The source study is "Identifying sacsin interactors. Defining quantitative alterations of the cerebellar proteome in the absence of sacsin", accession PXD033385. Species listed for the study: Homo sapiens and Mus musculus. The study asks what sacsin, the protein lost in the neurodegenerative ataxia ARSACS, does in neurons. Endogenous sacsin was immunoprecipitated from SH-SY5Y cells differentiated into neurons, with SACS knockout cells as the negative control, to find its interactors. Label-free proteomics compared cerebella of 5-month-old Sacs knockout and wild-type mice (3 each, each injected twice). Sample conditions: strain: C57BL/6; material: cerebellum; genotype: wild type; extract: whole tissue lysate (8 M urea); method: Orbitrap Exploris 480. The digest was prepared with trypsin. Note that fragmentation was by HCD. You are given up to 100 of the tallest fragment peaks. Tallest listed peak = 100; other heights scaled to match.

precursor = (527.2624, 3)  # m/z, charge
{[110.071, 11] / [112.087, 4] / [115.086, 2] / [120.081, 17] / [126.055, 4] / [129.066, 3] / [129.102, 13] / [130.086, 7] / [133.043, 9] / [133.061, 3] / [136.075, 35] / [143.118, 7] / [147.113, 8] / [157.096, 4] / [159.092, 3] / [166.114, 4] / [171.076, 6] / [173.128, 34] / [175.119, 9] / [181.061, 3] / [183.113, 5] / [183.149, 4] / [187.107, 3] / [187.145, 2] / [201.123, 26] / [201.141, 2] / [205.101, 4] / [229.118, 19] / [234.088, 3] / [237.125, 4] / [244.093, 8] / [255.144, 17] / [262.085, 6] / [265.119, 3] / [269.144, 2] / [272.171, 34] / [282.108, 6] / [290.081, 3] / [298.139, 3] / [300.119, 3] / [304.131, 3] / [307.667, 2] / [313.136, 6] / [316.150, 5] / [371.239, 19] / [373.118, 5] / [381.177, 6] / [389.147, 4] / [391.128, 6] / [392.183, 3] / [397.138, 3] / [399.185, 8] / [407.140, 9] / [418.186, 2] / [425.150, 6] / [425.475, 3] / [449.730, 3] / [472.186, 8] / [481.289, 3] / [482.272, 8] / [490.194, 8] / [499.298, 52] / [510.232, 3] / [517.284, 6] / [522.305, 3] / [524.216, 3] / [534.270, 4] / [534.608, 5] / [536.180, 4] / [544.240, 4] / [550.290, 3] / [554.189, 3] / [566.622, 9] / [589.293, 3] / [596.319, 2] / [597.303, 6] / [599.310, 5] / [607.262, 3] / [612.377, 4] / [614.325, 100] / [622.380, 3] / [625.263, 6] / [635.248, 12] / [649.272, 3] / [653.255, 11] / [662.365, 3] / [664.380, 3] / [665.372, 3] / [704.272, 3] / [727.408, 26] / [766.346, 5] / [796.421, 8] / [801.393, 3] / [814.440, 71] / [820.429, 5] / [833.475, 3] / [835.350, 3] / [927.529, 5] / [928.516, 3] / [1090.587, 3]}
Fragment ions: [(175.119, "y1 +R"), (272.171, "y2 +P"), (371.239, "y3 +V"), (499.298, "y4 +Q"), (614.325, "y5 +D"), (307.667, "y5²⁺"), (727.408, "y6 +I"), (814.440, "y7 +S"), (927.529, "y8 +I"), (1090.587, "y9 +Y"), (596.319, "y10²⁺ +T"), (229.118, "b2 +VE"), (389.147, "b3 +C[Carbamidomethyl]"), (490.194, "b4 +T"), (653.255, "b5 +Y"), (766.346, "b6 +I"), (255.144, "y2-NH3"), (481.289, "y4-H2O"), (482.272, "y4-NH3"), (597.303, "y5-NH3"), (472.186, "b4-H2O"), (635.248, "b5-H2O"), (201.123, "a2"), (625.263, "a5"), (234.088, "int. C[Carbamidomethyl]T-CO"), (237.125, "int. TY-CO"), (244.093, "int. DQ"), (262.085, "int. C[Carbamidomethyl]T"), (265.119, "int. TY"), (290.081, "int. EC[Carbamidomethyl]"), (298.139, "int. SID-H2O"), (316.150, "int. SID"), (373.118, "int. EC[Carbamidomethyl]T-H2O"), (391.128, "int. EC[Carbamidomethyl]T"), (407.140, "int. C[Carbamidomethyl]TY-H2O"), (425.150, "int. C[Carbamidomethyl]TY"), (554.189, "int. EC[Carbamidomethyl]TY"), (112.087, "imm R-NH3"), (133.043, "imm C(cam)"), (136.075, "imm Y")]
Candidate sequences: {"VEC[Carbamidomethyl]TYISIDQVPR": "secure"}
Elemental formula: C68H110N18O23S | Theoretical neutral mass: 1578.7712 Da | Backbone bonds with an ion: 11 of 12